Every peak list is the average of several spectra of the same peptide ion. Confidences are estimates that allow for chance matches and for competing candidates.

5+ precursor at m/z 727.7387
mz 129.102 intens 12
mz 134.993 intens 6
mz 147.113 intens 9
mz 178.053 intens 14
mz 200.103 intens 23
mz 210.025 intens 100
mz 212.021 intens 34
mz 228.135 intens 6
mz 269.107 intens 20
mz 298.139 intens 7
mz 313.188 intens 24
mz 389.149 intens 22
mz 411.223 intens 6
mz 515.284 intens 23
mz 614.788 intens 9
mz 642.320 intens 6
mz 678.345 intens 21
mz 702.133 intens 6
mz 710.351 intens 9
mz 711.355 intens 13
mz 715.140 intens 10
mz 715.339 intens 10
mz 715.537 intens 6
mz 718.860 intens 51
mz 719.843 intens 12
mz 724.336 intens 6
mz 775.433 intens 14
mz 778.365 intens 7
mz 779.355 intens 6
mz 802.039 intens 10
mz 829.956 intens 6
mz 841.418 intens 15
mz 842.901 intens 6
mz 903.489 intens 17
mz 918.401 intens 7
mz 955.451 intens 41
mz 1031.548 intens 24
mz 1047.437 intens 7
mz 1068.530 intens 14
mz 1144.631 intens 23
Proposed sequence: MHQFDKVEM(ox)VQIVRPEDSM(ox)AALEEM(ox)TGHAEK
Certainty: 50%
Lower-ranked matches: another sequence or form - 50%
Fragment assignments: 129.102 [y1-18]; 147.113 [y1]; 269.107 [b2]; 642.320 [y6]; 724.336 [precursor-17(5+)]; 778.365 [b19(3+)]; 802.039 [b20(3+)]; 918.401 [y8]; 1047.437 [y9]

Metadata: Sample species: Escherichia coli. The spectra were recorded with HCD fragmentation.